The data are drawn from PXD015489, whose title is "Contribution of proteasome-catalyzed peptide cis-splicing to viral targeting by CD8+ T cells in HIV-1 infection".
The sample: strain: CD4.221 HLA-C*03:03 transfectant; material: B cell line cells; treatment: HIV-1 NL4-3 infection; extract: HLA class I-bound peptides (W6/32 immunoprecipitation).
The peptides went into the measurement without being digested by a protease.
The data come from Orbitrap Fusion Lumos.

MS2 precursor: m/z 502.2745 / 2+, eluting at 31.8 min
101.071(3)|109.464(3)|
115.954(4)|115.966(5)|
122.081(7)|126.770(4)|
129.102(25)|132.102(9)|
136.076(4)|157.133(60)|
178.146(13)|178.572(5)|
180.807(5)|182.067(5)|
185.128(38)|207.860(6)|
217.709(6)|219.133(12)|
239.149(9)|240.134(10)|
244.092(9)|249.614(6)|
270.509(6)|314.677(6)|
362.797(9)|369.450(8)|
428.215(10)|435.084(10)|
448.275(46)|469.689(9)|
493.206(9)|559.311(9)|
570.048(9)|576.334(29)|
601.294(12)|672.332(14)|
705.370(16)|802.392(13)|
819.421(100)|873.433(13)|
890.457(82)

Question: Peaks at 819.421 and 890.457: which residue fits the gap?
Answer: The distance between the peaks is 71.036, which fits the residue mass of alanine (A), 71.037.

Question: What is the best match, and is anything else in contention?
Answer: {"IANEQKTSL": 0.99}

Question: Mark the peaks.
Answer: 819.421 is y7, 890.457 is y8, 157.133 is a2, 448.275 is y4, 185.128 is b2, 576.334 is y5, 705.370 is y6, 873.433 is y8-NH3, 802.392 is y7-NH3, 219.133 is y2, 428.215 is b4, 132.102 is y1, 559.311 is y5-NH3, 244.092 is internal NE, 101.071 is immonium Q